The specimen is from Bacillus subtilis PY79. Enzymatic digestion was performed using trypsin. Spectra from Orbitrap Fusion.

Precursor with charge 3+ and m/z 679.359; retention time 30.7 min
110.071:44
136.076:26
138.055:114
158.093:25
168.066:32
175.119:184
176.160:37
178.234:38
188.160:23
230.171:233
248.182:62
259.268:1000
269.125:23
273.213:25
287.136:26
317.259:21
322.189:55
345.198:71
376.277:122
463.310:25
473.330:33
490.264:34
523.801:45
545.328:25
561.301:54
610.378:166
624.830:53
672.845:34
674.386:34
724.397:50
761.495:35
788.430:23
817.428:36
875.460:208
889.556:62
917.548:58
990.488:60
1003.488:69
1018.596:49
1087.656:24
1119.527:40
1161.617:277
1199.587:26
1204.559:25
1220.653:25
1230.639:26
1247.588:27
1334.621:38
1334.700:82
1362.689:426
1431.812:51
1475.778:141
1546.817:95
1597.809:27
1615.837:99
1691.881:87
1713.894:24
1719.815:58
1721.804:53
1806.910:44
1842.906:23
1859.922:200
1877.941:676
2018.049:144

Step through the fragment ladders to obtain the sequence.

In neutral form, the 3+ precursor at m/z 679.359 has a mass of 2035.055 Da.

The y series goes from the C-terminus, and its starting value is water plus a proton (19.018):
y1 175.119: +156.101 = R
y ion 490.264: +315.145 = a gap, left open
y ion 561.301: +71.037 = A
y ion 674.386: +113.085 = L/I
y ion 788.430: +114.044 = N
y ion 875.460: +87.030 = S
y ion 990.488: +115.028 = D
y ion 1119.527: +129.039 = E
y ion 1247.588: +128.061 = Q
y ion 1334.621: +87.033 = S
y ion 1691.881: +357.260 = K(+229.16)
Difference between MH+ and the last y ion: 344.18 = tentatively D, after taking off the terminal +229.16

For the b series, read from the N-terminus and start from a proton (1.007):
b1 345.198: +344.191 = tentatively D, after taking off the terminal +229.16
b ion 917.548: +572.350 = a gap, left open
b ion 1161.617: +244.069 = perhaps D + E, or M(+15.99) + P (order unknown)
b ion 1362.689: +201.072 = perhaps N + S (order unknown)
b ion 1475.778: +113.089 = L/I
b ion 1546.817: +71.039 = A

These singly charged ions give only part of the sequence: [344.191 Da]K[+229.1629]SQEDSNLA[315.145 Da]R. L is written for L/I.

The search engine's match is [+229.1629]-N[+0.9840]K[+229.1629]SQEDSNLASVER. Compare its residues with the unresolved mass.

344.191 Da is [+229.1629]-N[+0.9840], whose residues add up to 344.190.
315.145 Da is SVE, whose residues add up to 315.143.
Whole peptide: calculated 2035.059 Da, measured 2035.055.

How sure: confident, 99%
Fragment matches: 1362.689: b8; 1161.617: b6; 230.171: intact tag; 875.460: y8; 175.119: y1; 1475.778: b9; 1615.837: b11-H2O; 1546.817: b10; 1691.881: y13; 1334.700: a8; 345.198: b1; 889.556: a4; 990.488: y9; 917.548: b4; 561.301: y5; 624.830: b7 2+; 523.801: b5 2+; 1119.527: y10; 1334.621: y12; 817.428: b11 2+; 761.495: a3; 672.845: b8-H2O 2+; 490.264: y4; 674.386: y6; 1247.588: y11; 1230.639: b7-H2O; 287.136: y2-NH3; 158.093: y1-NH3; 788.430: y7